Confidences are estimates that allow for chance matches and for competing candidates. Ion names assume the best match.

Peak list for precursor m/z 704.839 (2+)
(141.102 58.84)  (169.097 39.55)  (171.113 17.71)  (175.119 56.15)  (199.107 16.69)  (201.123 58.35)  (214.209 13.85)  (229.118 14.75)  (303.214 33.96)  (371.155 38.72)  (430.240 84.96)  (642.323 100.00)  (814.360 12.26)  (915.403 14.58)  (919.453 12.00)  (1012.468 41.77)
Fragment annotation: y(1) +R 175.119, y(4) +APS 430.240, y(6) +PD 642.323, y(8) +GD 814.360, y(10) +PT 1012.468, b(2) +DI 229.118, a(2) 201.123, int PA-CO 141.102, int PA 169.097, int PT-CO 171.113, int PT 199.107, int PTGD 371.155
Peptide call: DIPAPTGDPDAPSR
Assignment confidence: 99%
Lower-ranked matches: nothing close
Monoisotopic mass: 1407.6630 Da
Intensity explained: 88%
Backbone bonds with an ion: 6 of 13
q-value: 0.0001
Measured neutral mass: 1407.663 Da
Order not fixed by the main ion series: D1-I2, P3-A4, P5-T6, G7-D8, P9-D10, A11-S13

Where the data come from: The biological source of the sample is Microbacterium sp. LEw-1055. Shotgun proteomics of the bacterium Microbacterium lemovicicum Viu22 exposed to 10 µM uranyl nitrate versus an untreated control, sampled at 30 min, 4 h and 24 h. Proteins were identified against a database derived from the strain's complete genome. Sample conditions: strain: Viu22. Digestion: trypsin. The instrument in this experiment was Q Exactive HF.